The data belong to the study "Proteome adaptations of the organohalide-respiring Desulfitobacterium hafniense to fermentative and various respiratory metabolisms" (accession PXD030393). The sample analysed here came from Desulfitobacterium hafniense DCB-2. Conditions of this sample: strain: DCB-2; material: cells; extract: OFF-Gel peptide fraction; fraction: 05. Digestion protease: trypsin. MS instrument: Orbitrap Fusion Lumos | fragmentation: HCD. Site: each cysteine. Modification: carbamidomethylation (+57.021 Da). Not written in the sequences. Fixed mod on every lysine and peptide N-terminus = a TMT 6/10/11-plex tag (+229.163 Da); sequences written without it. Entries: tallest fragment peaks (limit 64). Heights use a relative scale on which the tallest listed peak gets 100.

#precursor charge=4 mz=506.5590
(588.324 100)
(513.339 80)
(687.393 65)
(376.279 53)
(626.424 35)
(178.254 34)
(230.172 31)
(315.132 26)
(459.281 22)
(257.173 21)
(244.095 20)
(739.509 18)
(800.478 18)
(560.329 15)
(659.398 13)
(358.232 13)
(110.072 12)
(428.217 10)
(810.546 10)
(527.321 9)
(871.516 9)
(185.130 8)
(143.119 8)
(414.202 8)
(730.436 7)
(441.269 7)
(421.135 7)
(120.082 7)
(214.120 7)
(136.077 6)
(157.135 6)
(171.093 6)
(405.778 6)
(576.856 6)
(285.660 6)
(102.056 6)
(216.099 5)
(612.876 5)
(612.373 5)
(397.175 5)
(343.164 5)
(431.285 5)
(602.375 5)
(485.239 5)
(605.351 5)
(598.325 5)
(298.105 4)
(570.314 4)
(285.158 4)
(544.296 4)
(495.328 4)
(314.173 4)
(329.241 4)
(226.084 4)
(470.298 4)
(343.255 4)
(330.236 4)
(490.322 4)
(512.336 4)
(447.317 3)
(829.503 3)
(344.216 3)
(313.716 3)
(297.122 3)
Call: QTEVLAVNEALIHK
Confidence in the match: confident
Other possibilities: none found
Elemental formula: C85[13C]8H157N21[15N]2O26
Precursor error: +9.4 ppm
Protein's organism: Desulfitobacterium hafniense
Measured neutral mass: 2022.207 Da
Residues whose order the peaks leave open: none
Assignments:
(588.324 100) b3
(513.339 80) y2
(687.393 65) b4
(376.279 53) y1
(626.424 35) y3
(178.254 34) ?
(230.172 31) intact tag
(315.132 26) internal-NEA
(459.281 22) b2
(257.173 21) y2++
(244.095 20) internal-NE
(739.509 18) y4
(800.478 18) b5
(560.329 15) a3
(659.398 13) a4
(358.232 13) b1
(110.072 12) immonium H
(428.217 10) internal-NEAL
(810.546 10) y5
(527.321 9) y7++
(871.516 9) b6
(185.130 8) internal-LA
(143.119 8) ?
(414.202 8) internal-AVNE
(730.436 7) ?
(441.269 7) b2-H2O
(421.135 7) ?
(120.082 7) ?
(214.120 7) internal-VN
(136.077 6) ?
(157.135 6) internal-LA-CO
(171.093 6) ?
(405.778 6) y5++
(576.856 6) y8++
(285.660 6) ?
(102.056 6) immonium E
(216.099 5) internal-NE-CO
(612.876 5) y9++ iso1
(612.373 5) y9++
(397.175 5) ?
(343.164 5) internal-VNE
(431.285 5) a2
(602.375 5) ?
(485.239 5) ?
(605.351 5) ?
(598.325 5) ?
(298.105 4) ?
(570.314 4) b3-H2O
(285.158 4) internal-AVN
(544.296 4) ?
(495.328 4) y2-H2O
(314.173 4) internal-EAL
(329.241 4) ?
(226.084 4) internal-NE-H2O
(470.298 4) y6++
(343.255 4) ?
(330.236 4) a1
(490.322 4) ?
(512.336 4) ?
(447.317 3) ?
(829.503 3) ?
(344.216 3) ?
(313.716 3) y3++
(297.122 3) internal-NEA-H2O